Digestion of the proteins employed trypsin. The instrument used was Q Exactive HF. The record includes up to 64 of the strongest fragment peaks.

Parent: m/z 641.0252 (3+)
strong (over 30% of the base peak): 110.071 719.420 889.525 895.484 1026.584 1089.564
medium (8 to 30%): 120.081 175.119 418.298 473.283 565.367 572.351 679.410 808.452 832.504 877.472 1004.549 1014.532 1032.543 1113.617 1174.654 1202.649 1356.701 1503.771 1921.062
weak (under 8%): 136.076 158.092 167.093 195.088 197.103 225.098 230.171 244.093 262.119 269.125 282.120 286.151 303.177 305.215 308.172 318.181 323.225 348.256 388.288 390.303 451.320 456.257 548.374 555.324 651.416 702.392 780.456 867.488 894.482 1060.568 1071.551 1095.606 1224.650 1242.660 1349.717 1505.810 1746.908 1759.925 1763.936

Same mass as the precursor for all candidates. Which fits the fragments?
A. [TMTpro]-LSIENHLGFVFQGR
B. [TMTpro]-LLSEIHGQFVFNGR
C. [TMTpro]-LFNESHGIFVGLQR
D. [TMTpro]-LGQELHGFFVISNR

C

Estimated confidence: 99%
Interpreted peaks:
y8: 889.525
Imm-H: 110.071
y6: 719.420
b5: 895.484
b7: 1089.564
y9: 1026.584
b4: 808.452
y7: 832.504
b3: 679.410
b1: 418.298
b5-H2O: 877.472
Imm-F: 120.081
b2: 565.367
y1: 175.119
y10: 1113.617
b6: 1032.543
y5: 572.351
y4: 473.283
y13: 1503.771
a6: 1004.549
y12: 1356.701
b6-H2O: 1014.532
precursor: 1921.062
a8: 1174.654
b8: 1202.649
internal HG: 195.088
a4: 780.456
intact tag: 305.215
a5: 867.488
b9: 1349.717
y2-NH3: 286.151
y11: 1242.660
internal SH: 225.098
b7-H2O: 1071.551
internal SHG: 282.120
b11: 1505.810
internal SH-CO: 197.103
y4-NH3: 456.257
a1: 390.303
y6-NH3: 702.392
internal FN: 262.119
y10-H2O: 1095.606
y11-H2O: 1224.650
internal GIF: 318.181
a3: 651.416
y2: 303.177
y1-NH3: 158.092
internal HGI: 308.172
y5-NH3: 555.324
internal NE: 244.093
internal HG-CO: 167.093